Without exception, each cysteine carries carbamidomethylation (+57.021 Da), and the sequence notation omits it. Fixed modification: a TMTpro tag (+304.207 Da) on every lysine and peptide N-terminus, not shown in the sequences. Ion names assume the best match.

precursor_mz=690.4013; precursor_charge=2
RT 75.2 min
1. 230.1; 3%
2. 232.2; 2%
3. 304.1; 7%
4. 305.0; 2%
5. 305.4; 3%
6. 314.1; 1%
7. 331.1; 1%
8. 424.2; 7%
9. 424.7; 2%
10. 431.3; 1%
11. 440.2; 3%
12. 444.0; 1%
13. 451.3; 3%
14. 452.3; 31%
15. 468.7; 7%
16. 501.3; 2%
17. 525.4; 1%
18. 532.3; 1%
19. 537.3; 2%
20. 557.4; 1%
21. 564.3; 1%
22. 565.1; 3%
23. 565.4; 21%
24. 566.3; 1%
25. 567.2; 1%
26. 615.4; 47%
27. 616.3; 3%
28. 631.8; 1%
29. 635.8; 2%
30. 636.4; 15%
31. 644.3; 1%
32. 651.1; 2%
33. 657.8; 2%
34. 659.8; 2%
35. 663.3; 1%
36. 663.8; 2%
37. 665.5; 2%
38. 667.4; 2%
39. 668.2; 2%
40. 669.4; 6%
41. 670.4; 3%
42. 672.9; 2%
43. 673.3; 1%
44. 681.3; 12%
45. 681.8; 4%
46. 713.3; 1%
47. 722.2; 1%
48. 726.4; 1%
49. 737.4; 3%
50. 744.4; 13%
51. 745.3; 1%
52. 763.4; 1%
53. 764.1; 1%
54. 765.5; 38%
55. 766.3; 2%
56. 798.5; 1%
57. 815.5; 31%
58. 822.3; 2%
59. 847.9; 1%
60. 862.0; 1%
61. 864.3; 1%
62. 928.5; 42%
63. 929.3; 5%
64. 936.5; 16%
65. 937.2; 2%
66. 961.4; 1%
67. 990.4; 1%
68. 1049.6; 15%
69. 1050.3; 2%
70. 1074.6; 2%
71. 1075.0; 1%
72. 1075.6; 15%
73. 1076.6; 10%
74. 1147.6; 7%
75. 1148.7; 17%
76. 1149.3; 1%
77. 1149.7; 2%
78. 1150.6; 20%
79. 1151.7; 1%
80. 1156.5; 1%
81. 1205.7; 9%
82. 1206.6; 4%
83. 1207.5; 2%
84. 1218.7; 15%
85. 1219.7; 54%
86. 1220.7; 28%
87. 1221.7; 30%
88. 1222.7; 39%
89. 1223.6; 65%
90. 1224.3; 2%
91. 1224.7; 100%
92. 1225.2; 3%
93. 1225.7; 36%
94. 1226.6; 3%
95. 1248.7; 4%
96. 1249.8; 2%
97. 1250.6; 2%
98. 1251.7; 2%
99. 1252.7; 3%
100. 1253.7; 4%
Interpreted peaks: y2 at 232.2, a1 at 424.2, b1 at 452.3, y5 at 501.3, b2 at 565.4, b2 isotope at 566.3, y7 at 615.4, y7 isotope at 616.3, b3 at 636.4, precursor-H2O^2+ at 681.3, a4 at 737.4, y8 at 744.4, y8 isotope at 745.3, b4 at 765.5, y9 at 815.5, y10 at 928.5, b7 at 936.5, b8 at 1049.6, b9 at 1148.7, b10 at 1205.7, b10 isotope at 1206.6
Rank 1: FLAEGGGLVGR (confidence 99%)
Precursor error: -0.9 ppm
Intensity explained: 37%
Cleavages seen: 9 of 10
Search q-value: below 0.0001
Protein match: Peptidase M14 domain-containing protein (KY5_2482, A0A291Q6T9)
Order taken from the database: none

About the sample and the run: Taxonomy: Streptomyces formicae. Sample details: material: whole-cell biomass; medium: SFM agar; time: 5 days growth. Digestion was done with trypsin. Mass spectrometer: Orbitrap Eclipse. Fragmentation method: CID. The fragment scans are low resolution (about ±0.5 m/z).